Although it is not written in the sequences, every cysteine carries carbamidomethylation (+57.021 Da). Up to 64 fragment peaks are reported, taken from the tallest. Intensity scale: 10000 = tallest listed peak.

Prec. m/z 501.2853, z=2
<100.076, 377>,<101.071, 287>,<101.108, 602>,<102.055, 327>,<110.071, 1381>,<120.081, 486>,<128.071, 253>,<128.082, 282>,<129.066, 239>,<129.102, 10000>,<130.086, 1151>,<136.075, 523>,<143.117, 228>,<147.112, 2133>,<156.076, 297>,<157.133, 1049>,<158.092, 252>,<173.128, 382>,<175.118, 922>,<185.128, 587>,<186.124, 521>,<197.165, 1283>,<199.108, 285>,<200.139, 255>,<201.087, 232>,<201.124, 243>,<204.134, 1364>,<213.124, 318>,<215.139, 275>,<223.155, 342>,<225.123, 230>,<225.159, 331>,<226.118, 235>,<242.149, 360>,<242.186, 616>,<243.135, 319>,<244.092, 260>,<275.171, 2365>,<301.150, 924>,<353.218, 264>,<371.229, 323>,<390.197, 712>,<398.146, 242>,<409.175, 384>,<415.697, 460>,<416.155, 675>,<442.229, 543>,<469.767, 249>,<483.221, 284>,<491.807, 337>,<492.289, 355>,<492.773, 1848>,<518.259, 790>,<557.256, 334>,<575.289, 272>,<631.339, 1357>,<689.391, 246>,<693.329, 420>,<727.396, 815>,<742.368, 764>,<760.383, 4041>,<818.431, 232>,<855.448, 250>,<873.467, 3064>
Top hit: KIEIQDAGK
Conf.: 99%
Lower-ranked matches: nothing close
Modified residues: none | Formula: C43H76N12O15 | Error: +0.7 ppm | Intensity explained: 69% | Backbone bonds with an ion: 8 of 8 | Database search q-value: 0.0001 | Precursor neutral mass: 1000.556 Da | Residues the ladder does not order: none
Peak labels: 129.102 -> y1-H2O | 760.383 -> y7 | 873.467 -> y8 | 275.171 -> y3 | 147.112 -> y1 | 492.773 -> p-NH3++ | 204.134 -> y2 | 631.339 -> y6 | 130.086 -> y1-NH3 | 727.396 -> b6 | 518.259 -> y5 | 742.368 -> y7-H2O | 390.197 -> y4 | 242.186 -> b2 | 101.108 -> a1 | 186.124 -> y2-H2O | 242.149 -> internal IQ | 225.159 -> b2-NH3 | 102.055 -> imm. E | 371.229 -> b3 | 243.135 -> internal IE | 101.071 -> imm. Q | 215.139 -> internal IE-CO | 353.218 -> b3-H2O | 244.092 -> internal QD | 855.448 -> b8 | 129.066 -> internal AG | 225.123 -> internal IE-H2O

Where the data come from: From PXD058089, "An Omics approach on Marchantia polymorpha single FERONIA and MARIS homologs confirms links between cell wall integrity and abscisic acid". In terms of species, the sample is from Marchantia polymorpha. Peptides were generated by digestion with trypsin. The measurements used Q Exactive Plus as the mass spectrometer and HCD for fragmentation.